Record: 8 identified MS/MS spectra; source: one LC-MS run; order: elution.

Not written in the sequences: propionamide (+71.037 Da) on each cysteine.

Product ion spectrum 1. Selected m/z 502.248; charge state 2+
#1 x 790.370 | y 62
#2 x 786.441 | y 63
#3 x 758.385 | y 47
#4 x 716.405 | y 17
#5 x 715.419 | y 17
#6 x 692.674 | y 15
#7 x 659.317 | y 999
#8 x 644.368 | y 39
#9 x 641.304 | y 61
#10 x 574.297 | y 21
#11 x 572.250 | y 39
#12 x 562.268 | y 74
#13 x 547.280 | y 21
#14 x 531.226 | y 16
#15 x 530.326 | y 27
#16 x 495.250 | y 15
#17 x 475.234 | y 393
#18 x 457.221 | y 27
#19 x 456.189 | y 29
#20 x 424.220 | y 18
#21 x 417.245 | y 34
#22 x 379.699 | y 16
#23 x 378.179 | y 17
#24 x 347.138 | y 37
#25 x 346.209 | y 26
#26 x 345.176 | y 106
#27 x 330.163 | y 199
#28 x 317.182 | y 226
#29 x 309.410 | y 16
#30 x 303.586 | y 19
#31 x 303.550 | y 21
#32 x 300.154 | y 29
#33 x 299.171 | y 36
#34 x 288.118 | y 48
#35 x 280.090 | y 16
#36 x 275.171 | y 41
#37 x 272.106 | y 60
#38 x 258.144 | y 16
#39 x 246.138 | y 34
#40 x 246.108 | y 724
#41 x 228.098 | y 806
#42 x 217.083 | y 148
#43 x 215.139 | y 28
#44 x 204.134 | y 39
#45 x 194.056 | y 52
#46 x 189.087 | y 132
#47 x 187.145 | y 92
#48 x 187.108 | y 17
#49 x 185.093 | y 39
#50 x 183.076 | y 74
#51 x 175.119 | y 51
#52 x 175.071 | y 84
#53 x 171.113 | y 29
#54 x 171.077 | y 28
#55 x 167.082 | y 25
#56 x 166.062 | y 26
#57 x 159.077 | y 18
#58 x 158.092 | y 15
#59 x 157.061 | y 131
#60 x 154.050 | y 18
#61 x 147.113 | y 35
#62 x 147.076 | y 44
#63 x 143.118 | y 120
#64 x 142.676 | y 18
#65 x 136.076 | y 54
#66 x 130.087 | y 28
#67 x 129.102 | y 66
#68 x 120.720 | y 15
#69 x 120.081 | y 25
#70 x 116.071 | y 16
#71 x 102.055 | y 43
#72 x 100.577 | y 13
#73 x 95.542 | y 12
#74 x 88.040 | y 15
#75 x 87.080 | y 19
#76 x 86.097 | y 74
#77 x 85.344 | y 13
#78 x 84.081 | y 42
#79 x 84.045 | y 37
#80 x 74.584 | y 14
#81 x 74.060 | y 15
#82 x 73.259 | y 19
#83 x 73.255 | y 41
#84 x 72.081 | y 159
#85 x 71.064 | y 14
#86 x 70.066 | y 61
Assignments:
147.113 → y1 +K
204.134 → y2 +G
378.179 → y3 +C
475.234 → y4 +P
562.268 → y5 +S
659.317 → y6 +P
330.163 → y6++
758.385 → y7 +V
379.699 → y7++
175.071 → b2 +SS
246.108 → b3 +A
345.176 → b4 +V
129.102 → y1-H2O
130.087 → y1-NH3
187.108 → y2-NH3
457.221 → y4-H2O
641.304 → y6-H2O
157.061 → b2-H2O
228.098 → b3-H2O
424.220 → b5-H2O
147.076 → a2
317.182 → a4
143.118 → int. AV-CO
159.077 → int. SA
167.082 → int. PS-H2O
171.113 → int. AV
185.093 → int. PS
258.144 → int. SAV
272.106 → int. PC
456.189 → int. PSPC
70.066 → P immonium
72.081 → V immonium
84.081 → K-NH3 immonium
Possible sequences:
1. SSAVPSPCGK - 99%
Elemental formula: C41H70N12O15S
Share of listed intensity explained: 72%
Protein match: Very long-chain specific acyl-CoA dehydrogenase, mitochondrial (ACADVL, P48818)
Observed mass: 1002.481 Da
Another precursor seems to contribute: SEAANLAAAGK, 2+, precursor 501.76. Ions: b2 217.083, y3 275.171, b3 288.118, y4 346.209, y5 417.245, y6 530.326, y7 644.368, y9 786.441

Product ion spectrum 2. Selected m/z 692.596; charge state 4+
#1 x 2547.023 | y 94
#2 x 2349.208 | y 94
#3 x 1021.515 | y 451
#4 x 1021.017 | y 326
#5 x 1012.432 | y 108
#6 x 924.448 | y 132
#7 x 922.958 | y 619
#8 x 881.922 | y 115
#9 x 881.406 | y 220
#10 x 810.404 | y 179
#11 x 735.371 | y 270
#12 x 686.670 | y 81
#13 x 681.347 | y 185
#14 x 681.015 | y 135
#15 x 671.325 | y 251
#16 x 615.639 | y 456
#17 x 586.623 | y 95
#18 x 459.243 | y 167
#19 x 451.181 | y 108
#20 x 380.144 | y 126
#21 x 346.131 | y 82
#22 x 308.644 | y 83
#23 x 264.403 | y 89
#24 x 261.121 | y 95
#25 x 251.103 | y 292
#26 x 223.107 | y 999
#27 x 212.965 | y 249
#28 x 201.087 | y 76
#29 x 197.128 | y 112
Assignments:
459.243 → y3 +FHR
671.325 → y5 +PD
810.404 → y13++
922.958 → y15++ +PQ
615.639 → y15+++
1021.017 → y17++ +PV
681.015 → y17+++
735.371 → y18+++ +Y
251.103 → b2 +SY
380.144 → b3 +E
451.181 → b4 +A
223.107 → a2
197.128 → int. PV
201.087 → int. EA
261.121 → int. YP
681.347 → y17+++ iso1
1021.515 → y17++ iso1
Possible sequences:
1. SYEALYPVPQHELQQGQKPDFHR - 90%
Elemental formula: C125H183N35O37
Share of listed intensity explained: 77%
Protein match: Chromosome 17 C4orf33 homolog (C17H4orf33, A0AAA9TQ58)
Observed mass: 2766.355 Da

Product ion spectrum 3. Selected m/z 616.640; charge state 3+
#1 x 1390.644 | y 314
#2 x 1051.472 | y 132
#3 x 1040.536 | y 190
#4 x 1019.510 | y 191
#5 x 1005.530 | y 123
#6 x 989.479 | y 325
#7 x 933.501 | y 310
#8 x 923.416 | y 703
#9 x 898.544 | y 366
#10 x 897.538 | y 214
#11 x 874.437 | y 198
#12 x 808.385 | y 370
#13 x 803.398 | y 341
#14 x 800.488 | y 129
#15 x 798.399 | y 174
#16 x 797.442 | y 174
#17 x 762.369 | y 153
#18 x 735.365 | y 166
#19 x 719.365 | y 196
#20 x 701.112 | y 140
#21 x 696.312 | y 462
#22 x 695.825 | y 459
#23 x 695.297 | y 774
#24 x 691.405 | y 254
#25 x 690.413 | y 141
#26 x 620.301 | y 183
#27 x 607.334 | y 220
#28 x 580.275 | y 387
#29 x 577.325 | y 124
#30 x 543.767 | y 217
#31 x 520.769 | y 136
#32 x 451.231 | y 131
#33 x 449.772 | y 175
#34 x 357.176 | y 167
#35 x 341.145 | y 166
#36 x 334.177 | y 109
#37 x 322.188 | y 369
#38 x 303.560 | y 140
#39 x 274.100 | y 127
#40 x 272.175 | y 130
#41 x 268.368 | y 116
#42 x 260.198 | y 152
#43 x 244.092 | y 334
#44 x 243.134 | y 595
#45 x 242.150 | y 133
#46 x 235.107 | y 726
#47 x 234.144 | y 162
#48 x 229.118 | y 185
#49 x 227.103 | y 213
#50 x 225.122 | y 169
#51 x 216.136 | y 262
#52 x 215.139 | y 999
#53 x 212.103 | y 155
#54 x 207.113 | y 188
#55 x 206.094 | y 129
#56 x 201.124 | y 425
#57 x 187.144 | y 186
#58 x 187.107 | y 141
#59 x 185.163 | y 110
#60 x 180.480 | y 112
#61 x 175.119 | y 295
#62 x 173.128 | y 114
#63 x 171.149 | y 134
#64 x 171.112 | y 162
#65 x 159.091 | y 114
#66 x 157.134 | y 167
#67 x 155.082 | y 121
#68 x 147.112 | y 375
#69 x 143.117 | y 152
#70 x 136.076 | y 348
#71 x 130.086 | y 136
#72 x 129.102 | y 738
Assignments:
175.119 → y1 +R
322.188 → y2 +F
451.231 → y3 +E
580.275 → y4 +E
695.297 → y5 +D
808.385 → y6 +L
923.416 → y7 +D
1051.472 → y8 +Q
1390.644 → y11 +PEL
695.825 → y11++
803.398 → y13++ +SK
243.134 → b2 +LE
797.442 → b7
1040.536 → b9 +QD
520.769 → b9++
225.122 → b2-H2O
215.139 → a2
357.176 → int. LQD
Possible sequences:
1. LESKPELQDLDEEFR - 99%
Elemental formula: C80H126N20O30
Share of listed intensity explained: 37%
Protein match: WASH complex subunit 5 (WASHC5, A0A3Q1MD22)
Observed mass: 1846.898 Da

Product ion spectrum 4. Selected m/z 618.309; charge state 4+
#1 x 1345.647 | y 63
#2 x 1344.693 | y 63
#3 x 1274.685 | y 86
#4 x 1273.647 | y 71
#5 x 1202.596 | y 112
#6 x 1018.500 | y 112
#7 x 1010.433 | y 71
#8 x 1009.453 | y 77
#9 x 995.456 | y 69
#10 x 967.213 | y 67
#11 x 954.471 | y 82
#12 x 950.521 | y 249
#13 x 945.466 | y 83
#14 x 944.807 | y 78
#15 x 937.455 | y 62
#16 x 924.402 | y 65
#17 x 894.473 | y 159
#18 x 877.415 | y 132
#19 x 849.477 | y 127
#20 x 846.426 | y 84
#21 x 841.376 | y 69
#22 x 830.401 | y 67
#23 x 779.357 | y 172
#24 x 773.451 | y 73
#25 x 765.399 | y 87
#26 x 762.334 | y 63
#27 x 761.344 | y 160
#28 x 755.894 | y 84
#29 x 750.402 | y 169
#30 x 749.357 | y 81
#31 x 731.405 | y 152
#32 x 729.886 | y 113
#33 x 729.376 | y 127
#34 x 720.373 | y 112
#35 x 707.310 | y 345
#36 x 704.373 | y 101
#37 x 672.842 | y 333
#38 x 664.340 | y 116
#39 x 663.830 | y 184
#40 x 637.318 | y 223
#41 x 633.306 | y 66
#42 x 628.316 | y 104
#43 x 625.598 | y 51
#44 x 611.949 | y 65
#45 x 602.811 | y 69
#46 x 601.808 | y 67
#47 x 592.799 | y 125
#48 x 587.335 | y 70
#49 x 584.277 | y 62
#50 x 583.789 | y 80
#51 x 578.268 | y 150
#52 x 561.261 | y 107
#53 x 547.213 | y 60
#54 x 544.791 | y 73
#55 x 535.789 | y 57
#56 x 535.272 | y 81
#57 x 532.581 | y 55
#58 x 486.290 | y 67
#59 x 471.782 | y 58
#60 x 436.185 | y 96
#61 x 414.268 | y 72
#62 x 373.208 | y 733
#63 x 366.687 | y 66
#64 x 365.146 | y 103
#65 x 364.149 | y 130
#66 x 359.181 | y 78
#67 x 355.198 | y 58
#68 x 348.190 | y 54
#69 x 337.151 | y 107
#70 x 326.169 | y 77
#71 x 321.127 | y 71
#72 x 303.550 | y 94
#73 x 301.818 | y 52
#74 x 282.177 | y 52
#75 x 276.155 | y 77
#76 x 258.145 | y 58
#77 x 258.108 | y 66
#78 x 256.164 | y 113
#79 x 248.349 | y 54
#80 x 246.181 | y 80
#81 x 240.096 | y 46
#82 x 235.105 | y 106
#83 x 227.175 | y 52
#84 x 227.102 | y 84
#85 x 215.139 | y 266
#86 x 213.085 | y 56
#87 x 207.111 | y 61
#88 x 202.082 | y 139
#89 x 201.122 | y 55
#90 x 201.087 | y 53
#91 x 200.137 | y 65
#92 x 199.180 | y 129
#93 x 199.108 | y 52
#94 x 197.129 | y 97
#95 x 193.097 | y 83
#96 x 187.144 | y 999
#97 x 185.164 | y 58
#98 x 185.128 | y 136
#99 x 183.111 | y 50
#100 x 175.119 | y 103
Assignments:
276.155 → y2 +EK
373.208 → y3 +P
486.290 → y4 +L
587.335 → y5 +T
750.402 → y6 +Y
849.477 → y7 +V
950.521 → y8 +T
1202.596 → y10 +DH
601.808 → y10++
1273.647 → y11 +A
637.318 → y11++
1344.693 → y12 +A
672.842 → y12++
729.376 → y13++ +L
846.426 → y15++ +YA
215.139 → b2 +TI
779.357 → b8
258.145 → y2-H2O
355.198 → y3-H2O
535.789 → y9-NH3++
592.799 → y10-H2O++
628.316 → y11-H2O++
663.830 → y12-H2O++
664.340 → y12-NH3++
720.373 → y13-H2O++
755.894 → y14-H2O++
937.455 → y17-H2O++
197.129 → b2-H2O
561.261 → b6-H2O
761.344 → b8-H2O
924.402 → b9-H2O
995.456 → b10-H2O
187.144 → a2
183.111 → int. IS-H2O
185.128 → int. AL
199.108 → int. PE-CO
201.087 → int. AE
201.122 → int. IS
202.082 → int. SGG
207.111 → int. YA-CO
227.102 → int. PE
235.105 → int. YA
256.164 → int. ALA
258.108 → int. AAD
348.190 → int. YAL
364.149 → int. YAE
365.146 → int. SGGY
Possible sequences:
1. TISGGYAEYALAADHTVYTLPEK - 99%
Elemental formula: C112H168N26O37
Share of listed intensity explained: 60%
Protein match: Zeta-crystallin (CRYZ, O97764)
Observed mass: 2469.207 Da

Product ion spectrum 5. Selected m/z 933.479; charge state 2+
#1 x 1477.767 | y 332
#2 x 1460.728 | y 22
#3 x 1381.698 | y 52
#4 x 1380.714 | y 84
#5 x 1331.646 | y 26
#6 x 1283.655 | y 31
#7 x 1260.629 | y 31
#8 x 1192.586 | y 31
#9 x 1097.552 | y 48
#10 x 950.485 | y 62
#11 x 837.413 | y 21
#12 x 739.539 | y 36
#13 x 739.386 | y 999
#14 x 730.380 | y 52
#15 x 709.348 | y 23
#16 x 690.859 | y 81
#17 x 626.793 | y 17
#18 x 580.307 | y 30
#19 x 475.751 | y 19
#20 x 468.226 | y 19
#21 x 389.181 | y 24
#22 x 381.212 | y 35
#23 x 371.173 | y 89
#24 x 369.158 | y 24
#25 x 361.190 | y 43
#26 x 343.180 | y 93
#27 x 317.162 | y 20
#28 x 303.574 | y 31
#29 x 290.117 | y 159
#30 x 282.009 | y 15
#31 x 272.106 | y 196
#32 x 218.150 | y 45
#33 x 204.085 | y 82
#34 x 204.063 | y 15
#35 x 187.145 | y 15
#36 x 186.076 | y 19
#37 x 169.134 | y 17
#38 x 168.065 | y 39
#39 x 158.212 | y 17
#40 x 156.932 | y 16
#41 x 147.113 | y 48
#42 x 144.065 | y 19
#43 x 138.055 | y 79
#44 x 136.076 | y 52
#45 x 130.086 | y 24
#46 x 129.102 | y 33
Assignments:
147.113 → y1 +K
218.150 → y2 +A
381.212 → y3 +Y
1283.655 → y11
1380.714 → y12 +P
690.859 → y12++
1477.767 → y13 +P
739.386 → y13++
290.117 → b3 +MGT
389.181 → b4 +V
129.102 → y1-H2O
130.086 → y1-NH3
1460.728 → y13-NH3
730.380 → y13-H2O++
272.106 → b3-H2O
371.173 → b4-H2O
468.226 → b5-H2O
361.190 → a4
580.307 → int. PPGTQV
136.076 → Y immonium
Possible sequences:
1. MGTVPPGTQVEQLFYAK - 90%
Elemental formula: C85H132N20O25S
Share of listed intensity explained: 73%
Protein match: Sideroflexin-2 (SFXN2, Q5EA43)
Observed mass: 1864.943 Da

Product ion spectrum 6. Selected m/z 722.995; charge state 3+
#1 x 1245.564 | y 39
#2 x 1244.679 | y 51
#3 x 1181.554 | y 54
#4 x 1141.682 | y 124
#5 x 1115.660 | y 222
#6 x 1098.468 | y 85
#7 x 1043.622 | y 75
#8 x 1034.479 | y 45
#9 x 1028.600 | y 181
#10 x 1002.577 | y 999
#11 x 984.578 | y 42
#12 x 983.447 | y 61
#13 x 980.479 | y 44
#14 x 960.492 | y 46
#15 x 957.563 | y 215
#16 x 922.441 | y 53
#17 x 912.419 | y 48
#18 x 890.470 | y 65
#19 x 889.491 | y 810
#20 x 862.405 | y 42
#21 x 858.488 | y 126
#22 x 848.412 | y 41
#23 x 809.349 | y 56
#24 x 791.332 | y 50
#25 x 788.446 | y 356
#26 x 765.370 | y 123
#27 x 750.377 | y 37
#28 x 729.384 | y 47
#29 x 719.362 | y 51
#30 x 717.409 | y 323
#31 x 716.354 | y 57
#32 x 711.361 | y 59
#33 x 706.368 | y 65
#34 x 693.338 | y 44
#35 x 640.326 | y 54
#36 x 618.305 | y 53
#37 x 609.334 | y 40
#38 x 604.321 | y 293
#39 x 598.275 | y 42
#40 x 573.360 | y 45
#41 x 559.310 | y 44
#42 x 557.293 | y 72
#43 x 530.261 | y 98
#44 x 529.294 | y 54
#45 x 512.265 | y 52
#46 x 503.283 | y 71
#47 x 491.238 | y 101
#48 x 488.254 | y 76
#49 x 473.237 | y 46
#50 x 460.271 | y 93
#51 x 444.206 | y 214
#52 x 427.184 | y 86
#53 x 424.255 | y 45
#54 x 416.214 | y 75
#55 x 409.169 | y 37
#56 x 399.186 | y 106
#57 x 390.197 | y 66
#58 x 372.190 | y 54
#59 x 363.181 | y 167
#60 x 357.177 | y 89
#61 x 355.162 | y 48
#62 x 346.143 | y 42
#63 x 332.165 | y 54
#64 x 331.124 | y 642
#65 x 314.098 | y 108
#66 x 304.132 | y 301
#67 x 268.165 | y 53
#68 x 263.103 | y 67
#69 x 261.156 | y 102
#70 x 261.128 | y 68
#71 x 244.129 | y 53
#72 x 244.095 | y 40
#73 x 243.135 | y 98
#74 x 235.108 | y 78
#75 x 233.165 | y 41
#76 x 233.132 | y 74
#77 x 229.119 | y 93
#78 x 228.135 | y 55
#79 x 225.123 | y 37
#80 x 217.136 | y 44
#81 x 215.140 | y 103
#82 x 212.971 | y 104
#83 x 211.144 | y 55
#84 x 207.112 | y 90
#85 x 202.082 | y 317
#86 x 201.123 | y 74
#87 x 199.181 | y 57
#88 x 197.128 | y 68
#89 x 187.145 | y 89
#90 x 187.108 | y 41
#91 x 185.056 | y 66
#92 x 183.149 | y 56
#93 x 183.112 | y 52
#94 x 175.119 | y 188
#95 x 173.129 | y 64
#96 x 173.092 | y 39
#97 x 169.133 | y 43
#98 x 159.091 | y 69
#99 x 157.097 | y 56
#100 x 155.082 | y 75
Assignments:
261.156 → y2 +NK
390.197 → y3 +E
503.283 → y4 +I
618.305 → y5 +D
765.370 → y6 +F
912.419 → y7 +M(+15.99)
983.447 → y8 +A
1098.468 → y9 +D
1245.564 → y10 +F
235.108 → b2 +YA
809.349 → b8
922.441 → b9 +I
244.129 → y2-NH3
372.190 → y3-H2O
243.135 → y4-H2O++
848.412 → y7-CH4SO
1034.479 → y9-CH4SO
1181.554 → y10-CH4SO
791.332 → b8-H2O
207.112 → a2
Possible sequences:
1. YAGESFPGIFDAM(+15.99)FDIENK - 90%
Elemental formula: C99H139N21O32S
Share of listed intensity explained: 12%
Protein match: N-acetylated-alpha-linked acidic dipeptidase 2 (NAALAD2, A0AAA9TAD7)
Observed mass: 2165.963 Da

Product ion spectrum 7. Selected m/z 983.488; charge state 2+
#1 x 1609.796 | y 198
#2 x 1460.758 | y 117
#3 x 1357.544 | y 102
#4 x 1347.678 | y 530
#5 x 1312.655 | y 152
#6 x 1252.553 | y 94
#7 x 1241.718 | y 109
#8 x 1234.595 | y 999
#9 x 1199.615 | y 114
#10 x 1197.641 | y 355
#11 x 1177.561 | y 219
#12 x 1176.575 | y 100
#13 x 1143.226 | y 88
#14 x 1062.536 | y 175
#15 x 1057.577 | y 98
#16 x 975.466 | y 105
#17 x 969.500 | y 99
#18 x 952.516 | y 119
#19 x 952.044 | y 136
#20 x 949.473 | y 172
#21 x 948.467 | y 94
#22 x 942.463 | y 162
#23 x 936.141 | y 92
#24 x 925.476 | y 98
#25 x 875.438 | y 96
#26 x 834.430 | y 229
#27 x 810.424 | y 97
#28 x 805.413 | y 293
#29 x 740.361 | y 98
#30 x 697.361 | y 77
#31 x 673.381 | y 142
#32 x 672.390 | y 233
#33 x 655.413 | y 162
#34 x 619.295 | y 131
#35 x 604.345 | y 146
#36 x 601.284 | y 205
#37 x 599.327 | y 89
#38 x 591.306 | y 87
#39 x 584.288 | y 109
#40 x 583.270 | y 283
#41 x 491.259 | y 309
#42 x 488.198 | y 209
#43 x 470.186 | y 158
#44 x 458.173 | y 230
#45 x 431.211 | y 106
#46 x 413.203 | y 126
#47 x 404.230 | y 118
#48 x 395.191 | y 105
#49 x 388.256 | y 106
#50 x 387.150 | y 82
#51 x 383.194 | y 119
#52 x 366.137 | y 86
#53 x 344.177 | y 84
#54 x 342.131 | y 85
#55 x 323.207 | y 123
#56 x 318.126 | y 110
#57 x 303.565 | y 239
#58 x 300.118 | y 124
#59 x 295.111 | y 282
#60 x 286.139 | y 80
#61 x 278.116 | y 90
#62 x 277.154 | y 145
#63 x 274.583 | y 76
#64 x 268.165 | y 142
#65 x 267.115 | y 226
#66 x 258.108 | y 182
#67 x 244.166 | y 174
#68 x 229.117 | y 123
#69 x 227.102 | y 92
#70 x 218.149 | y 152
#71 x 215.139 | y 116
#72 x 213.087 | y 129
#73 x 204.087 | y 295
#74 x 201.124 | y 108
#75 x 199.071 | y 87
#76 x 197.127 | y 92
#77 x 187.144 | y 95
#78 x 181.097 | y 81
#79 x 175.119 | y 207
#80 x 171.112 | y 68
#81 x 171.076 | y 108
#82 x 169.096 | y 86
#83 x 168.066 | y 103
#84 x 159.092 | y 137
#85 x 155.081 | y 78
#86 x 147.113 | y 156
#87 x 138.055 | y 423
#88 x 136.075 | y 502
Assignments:
147.113 → y1 +K
218.149 → y2 +A
404.230 → y3 +W
491.259 → y4 +S
604.345 → y5 +I
834.430 → y7 +TE
949.473 → y8 +D
1062.536 → y9 +L
1177.561 → y10 +D
1234.595 → y11 +G
1347.678 → y12 +L
1460.758 → y13 +L
619.295 → b6
201.124 → y2-NH3
171.076 → b2-H2O
258.108 → b3-H2O
387.150 → b4-H2O
488.198 → b5-H2O
601.284 → b6-H2O
286.139 → int. LGD
300.118 → int. TSE-H2O
318.126 → int. TSE
431.211 → int. SETL
159.092 → W immonium
Possible sequences:
1. STSETLLGDLDTEISWAK - 99%
Elemental formula: C85H136N20O33
Share of listed intensity explained: 35%
Protein match: Utrophin (UTRN, A0AAA9TJR2)
Observed mass: 1964.961 Da

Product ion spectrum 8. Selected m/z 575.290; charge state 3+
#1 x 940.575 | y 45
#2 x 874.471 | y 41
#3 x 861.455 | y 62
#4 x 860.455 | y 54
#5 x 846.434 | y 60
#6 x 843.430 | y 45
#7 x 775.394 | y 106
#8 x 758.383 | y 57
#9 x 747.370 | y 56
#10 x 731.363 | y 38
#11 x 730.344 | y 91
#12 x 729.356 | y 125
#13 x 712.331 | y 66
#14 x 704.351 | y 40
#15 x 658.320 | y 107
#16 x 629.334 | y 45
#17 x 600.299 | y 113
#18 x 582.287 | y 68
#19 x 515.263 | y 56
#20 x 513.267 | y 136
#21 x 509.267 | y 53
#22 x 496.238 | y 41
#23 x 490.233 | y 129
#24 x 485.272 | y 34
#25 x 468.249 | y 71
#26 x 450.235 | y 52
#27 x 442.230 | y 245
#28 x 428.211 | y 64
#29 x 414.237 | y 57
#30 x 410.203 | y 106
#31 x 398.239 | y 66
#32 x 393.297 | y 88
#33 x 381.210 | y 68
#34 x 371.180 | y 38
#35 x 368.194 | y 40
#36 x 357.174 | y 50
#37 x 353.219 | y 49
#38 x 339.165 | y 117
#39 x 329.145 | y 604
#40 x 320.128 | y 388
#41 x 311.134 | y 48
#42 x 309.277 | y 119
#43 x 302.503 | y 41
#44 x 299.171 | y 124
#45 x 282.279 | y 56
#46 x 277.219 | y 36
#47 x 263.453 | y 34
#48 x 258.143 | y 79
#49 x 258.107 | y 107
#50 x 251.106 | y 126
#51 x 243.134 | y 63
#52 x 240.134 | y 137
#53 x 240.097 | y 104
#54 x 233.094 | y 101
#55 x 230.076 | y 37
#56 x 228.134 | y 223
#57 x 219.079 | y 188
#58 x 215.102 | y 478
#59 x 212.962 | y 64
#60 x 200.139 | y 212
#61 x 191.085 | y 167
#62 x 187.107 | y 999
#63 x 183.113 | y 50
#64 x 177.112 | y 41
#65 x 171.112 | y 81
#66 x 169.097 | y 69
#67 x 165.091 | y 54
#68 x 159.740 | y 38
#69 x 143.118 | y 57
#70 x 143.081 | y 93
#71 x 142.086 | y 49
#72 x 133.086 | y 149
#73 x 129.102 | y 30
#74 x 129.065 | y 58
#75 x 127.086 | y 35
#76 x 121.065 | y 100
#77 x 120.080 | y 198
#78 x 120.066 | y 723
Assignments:
120.066 → y1 +T
251.106 → y2 +M
215.102 → b2 +DV
329.145 → b3 +N
442.230 → b4 +L
513.267 → b5 +A
600.299 → b6 +S
747.370 → b7 +F
860.455 → b8 +I
233.094 → y2-H2O
320.128 → y3-H2O
490.233 → y5-H2O
311.134 → b3-H2O
496.238 → b5-NH3
582.287 → b6-H2O
729.356 → b7-H2O
730.344 → b7-NH3
843.430 → b8-NH3
187.107 → a2
414.237 → a4
485.272 → a5
143.118 → int. VA-CO
171.112 → int. VA
191.085 → int. SM-CO
200.139 → int. NL-CO
219.079 → int. SM
228.134 → int. NL
240.097 → int. EQ-H2O
240.134 → int. AVS-H2O
243.134 → int. IE
258.107 → int. EQ
258.143 → int. AVS
299.171 → int. NLA
339.165 → int. EQV-H2O
357.174 → int. EQV
398.239 → int. VNLA
428.211 → int. EQVA
120.080 → F immonium
Possible sequences:
1. DVNLASFIEQVAVSMT - 99%
Elemental formula: C75H122N18O26S
Share of listed intensity explained: 73%
Protein match: Pterin-4-alpha-carbinolamine dehydratase (PCBD1, Q3ZBD3)
Observed mass: 1722.848 Da

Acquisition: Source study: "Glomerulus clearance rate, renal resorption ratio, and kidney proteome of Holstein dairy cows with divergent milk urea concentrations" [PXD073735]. Sampled organism(s): Bos taurus. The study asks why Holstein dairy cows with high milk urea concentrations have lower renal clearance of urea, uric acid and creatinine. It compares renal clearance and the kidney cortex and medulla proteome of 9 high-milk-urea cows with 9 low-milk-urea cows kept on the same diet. Conditions of this sample: strain: German Holstein; material: kidney cortex and medulla; medium: total mixed ration, 15% crude protein. Cleaved with trypsin. Mass spectrometer: Q Exactive HF.